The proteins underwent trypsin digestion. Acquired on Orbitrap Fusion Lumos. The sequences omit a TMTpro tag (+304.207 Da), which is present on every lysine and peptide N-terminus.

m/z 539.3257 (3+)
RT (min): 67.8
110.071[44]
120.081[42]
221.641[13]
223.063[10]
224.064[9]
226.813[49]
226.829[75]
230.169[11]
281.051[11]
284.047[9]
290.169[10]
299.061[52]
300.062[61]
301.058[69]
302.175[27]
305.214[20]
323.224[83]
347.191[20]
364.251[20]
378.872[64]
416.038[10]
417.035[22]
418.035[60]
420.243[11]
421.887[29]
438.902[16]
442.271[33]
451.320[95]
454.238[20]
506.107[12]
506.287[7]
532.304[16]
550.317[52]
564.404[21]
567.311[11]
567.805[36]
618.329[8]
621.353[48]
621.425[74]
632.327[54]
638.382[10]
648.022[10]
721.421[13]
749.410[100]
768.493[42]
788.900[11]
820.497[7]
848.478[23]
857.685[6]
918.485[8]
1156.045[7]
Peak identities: {"451.320": "y1", "564.404": "y2", "621.425": "y3", "768.493": "y4", "550.317": "b3", "621.353": "b4", "749.410": "b5", "848.478": "b6", "532.304": "b3-18", "364.251": "a1", "721.421": "a5", "120.081": "imm F", "305.214": "tag ion"}
Shortlist:
#1 SGTAQVFGLK (confidence 99%)
Modifications: only the fixed ones | Precursor mass error: -2.3 ppm | Explained intensity: 36% | Backbone bonds with an ion: 7 of 9 | Measured neutral mass: 1614.955 Da | Order not shown by the fragments: S1-T3